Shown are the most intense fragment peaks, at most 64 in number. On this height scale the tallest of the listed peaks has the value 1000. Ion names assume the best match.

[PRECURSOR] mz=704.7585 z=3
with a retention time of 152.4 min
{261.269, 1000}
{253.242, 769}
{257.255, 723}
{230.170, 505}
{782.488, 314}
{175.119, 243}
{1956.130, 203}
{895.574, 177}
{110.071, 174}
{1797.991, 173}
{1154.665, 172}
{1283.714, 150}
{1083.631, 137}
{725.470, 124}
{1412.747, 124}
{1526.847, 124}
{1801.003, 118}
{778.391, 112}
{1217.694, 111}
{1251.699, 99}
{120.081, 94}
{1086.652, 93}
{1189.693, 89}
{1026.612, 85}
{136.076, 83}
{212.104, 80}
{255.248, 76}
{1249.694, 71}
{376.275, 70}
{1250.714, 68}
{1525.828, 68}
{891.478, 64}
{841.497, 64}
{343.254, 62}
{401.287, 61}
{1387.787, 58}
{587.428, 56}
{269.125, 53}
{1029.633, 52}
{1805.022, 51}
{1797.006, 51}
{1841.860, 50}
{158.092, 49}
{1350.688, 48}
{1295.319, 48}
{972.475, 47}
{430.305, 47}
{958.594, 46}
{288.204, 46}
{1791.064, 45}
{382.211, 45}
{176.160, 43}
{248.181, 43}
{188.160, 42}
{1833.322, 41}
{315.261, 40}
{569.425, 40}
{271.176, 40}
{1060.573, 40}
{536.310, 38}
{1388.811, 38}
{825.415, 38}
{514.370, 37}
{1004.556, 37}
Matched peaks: 175.12 is y1, 288.20 is y2, 401.29 is y3, 514.37 is y4, 725.47 is y6, 782.49 is y7, 895.57 is y8, 1026.61 is y9, 1083.63 is y10, 1154.67 is y11, 1283.71 is y12, 1412.75 is y13, 1525.83 is y14, 587.43 is b1, 958.59 is b4, 1029.63 is b5, 1086.65 is b6, 1217.69 is b7, 1387.79 is b9, 158.09 is y1-NH3, 271.18 is y2-NH3, 1189.69 is a7, 269.13 is int(GPN), 382.21 is int(LGPN), 230.17 is intact tag
Assignment: (tmt)-K(tmt)LEEAGMLGPNILLR
Probability: 0.99
Cleavages seen: 13 of 14 | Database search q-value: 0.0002 | Protein match: A-kinase anchor protein 9 (MGAL_10B047318, A0A8B6F8E0) | Residues: 1252-1266 | Taxon: Mytilus galloprovincialis | Observed mass: 2111.254 Da | Order not fixed by the main ion series: P10-N11

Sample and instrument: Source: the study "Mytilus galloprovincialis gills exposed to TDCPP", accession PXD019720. organism=Mytilus galloprovincialis. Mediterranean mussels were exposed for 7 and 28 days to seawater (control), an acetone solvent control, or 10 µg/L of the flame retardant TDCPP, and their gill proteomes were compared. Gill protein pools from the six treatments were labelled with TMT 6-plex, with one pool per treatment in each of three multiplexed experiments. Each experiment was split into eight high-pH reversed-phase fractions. Sample details: run type: fraction series; material: gills; mixed conditions: control, solvent control (acetone) and TDCPP 10 µg/L at 7 and 28 days; extract: high pH reversed-phase peptide fraction; fraction: fraction 7. Protease: trypsin. MS/MS acquired on LTQ Orbitrap Elite.